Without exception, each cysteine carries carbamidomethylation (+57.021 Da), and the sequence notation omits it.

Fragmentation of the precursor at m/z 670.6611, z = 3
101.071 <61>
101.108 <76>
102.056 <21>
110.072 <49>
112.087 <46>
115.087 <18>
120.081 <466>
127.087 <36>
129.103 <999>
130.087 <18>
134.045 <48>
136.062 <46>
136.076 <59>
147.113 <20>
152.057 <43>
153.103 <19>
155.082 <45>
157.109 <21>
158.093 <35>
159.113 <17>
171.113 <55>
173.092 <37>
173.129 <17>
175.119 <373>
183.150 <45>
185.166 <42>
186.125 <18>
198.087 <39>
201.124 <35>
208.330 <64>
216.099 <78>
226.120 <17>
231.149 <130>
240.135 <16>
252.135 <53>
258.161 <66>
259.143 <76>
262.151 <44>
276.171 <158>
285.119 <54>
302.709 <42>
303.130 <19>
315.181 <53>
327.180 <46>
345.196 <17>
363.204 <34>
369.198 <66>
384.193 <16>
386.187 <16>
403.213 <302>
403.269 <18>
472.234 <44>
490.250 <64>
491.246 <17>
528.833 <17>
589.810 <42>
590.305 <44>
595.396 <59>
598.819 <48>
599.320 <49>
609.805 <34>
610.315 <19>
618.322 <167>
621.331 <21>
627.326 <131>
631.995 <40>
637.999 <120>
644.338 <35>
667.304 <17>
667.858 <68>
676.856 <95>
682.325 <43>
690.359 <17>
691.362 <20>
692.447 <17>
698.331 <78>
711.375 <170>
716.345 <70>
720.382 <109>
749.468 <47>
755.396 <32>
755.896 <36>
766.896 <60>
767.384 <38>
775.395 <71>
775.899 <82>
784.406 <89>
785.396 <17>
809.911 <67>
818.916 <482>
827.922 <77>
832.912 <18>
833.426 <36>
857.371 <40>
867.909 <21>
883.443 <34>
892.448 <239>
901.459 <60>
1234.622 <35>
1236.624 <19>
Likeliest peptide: KFSQS[+79.9663]VGPGAVRPESPMR (confidence 0.65) / KFSQSVGPGAVRPES[+79.9663]PMR (confidence 0.20) / KFS[+79.9663]QSVGPGAVRPESPMR (confidence 0.10)
Localization is not certain.
Source protein: CAP-Gly domain-containing protein (NCU07400, Q7S1L4) | Location: 226-243 | Species: Neurospora crassa
Annotation for the first candidate: 101.071 -> immonium Q | 101.108 -> a1 | 102.056 -> immonium E | 112.087 -> immonium R-NH3 | 120.081 -> immonium F | 127.087 -> int(GP-CO) | 155.082 -> int(GP) | 157.109 -> y1-H2O | 158.093 -> y1-NH3 | 171.113 -> int(AV) | 175.119 -> y1 | 198.087 -> int(SQ-H2O) | 216.099 -> int(SQ) | 226.120 -> int(PGA) | 258.161 -> b2-H2O | 259.143 -> b2-NH3 | 276.171 -> b2 | 345.196 -> b3-H2O | 363.204 -> b3 | 386.187 -> y3-NH3 | 403.213 -> y3 | 472.234 -> y4-H2O | 490.250 -> y4 | 589.810 -> y11-H2O²⁺ | 590.305 -> y11-NH3²⁺ | 598.819 -> y11²⁺ | 599.320 -> y11²⁺ M+1 | 618.322 -> y12-H2O²⁺ | 627.326 -> y12²⁺ | 637.999 -> prec-H3PO4³⁺ | 667.858 -> y13-H2O²⁺ | 676.856 -> y13²⁺ | 698.331 -> y6-H2O | 711.375 -> y14-H3PO4²⁺ | 716.345 -> y6 | 755.396 -> b15-H3PO4²⁺ | 755.896 -> b15-H3PO4²⁺ M+1 | 775.395 -> y15-H3PO4²⁺ | 775.899 -> y15-H3PO4²⁺ M+1 | 818.916 -> y16-H3PO4²⁺ | 867.909 -> y16²⁺ | 892.448 -> y17-H3PO4²⁺ | 1236.624 -> y12-NH3

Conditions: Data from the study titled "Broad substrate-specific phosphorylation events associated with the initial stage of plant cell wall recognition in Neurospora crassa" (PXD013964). The biological material was derived from Neurospora crassa. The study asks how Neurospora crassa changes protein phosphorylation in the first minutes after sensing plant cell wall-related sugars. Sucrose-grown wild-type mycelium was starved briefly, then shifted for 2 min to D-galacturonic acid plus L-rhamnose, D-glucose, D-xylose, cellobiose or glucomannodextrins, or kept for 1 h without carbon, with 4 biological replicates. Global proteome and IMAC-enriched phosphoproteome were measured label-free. Sample details: strain: FGSC 2489; genotype: wild type; medium: Vogel's salts, pre-grown on 2% sucrose; treatment: glucomannodextrins; dose: 2 mM; time: 2 minute; extract: IMAC phosphopeptide enrichment. Digestion: trypsin. What were the spectra measured on? Q Exactive.